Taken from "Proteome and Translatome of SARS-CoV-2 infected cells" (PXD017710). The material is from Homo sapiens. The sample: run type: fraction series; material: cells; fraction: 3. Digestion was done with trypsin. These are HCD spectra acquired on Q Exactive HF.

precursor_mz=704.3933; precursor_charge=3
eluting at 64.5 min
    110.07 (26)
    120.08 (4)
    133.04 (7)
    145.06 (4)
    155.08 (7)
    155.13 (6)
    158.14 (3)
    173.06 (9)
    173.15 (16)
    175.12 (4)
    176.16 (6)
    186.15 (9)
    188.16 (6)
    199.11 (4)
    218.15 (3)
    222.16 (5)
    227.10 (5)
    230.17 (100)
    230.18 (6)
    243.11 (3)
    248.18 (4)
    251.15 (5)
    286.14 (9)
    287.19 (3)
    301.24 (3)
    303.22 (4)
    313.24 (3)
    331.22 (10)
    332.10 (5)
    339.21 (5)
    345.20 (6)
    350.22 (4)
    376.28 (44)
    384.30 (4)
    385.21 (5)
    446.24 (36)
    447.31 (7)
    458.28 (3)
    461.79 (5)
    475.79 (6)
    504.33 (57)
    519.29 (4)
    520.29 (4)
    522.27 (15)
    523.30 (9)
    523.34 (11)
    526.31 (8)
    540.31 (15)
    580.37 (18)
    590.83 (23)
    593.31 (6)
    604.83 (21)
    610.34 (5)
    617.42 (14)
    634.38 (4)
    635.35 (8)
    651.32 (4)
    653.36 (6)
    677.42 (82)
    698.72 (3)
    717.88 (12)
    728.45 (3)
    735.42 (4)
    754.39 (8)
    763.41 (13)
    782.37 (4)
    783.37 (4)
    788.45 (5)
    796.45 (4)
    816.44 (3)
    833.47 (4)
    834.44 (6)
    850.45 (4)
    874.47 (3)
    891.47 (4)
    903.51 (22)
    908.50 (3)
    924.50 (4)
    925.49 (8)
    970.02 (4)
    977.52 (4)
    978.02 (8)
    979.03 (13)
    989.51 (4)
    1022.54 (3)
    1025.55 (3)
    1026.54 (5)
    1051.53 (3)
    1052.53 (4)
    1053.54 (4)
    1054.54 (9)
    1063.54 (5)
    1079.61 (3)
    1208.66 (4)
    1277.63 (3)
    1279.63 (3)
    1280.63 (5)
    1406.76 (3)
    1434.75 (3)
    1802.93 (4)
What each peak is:
120.08: Imm-F
230.17: intact tag
303.22: a1
331.22: b1
339.21: y4++
376.28: y1
446.24: b2
475.79: b4++
523.34: y2
540.31: b5++
580.37: y3
593.31: b3
604.83: b6++
634.38: internal FK[+229.1629]E
653.36: b7++
677.42: y4
698.72: prec-NH3+++
717.88: b8++
788.45: y5-H2O
833.47: y10++
903.51: y6
1079.61: b5
1208.66: b6
1406.76: a8
1434.75: b8
Possible sequences: {"[+229.1629]-TDFK[+229.1629]EEPEPGFK[+229.1629]": "firm"}
Mods: a TMT 6/10/11-plex tag on the N-terminus, a TMT 6/10/11-plex tag on K4 and a TMT 6/10/11-plex tag on K12; Elemental formula: C89[13C]12H154N17[15N]3O28; Precursor mass error: +1.2 ppm; Intensity explained: 46%; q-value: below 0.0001; Neutral mass: 2110.158 Da; Residues the ladder does not order: none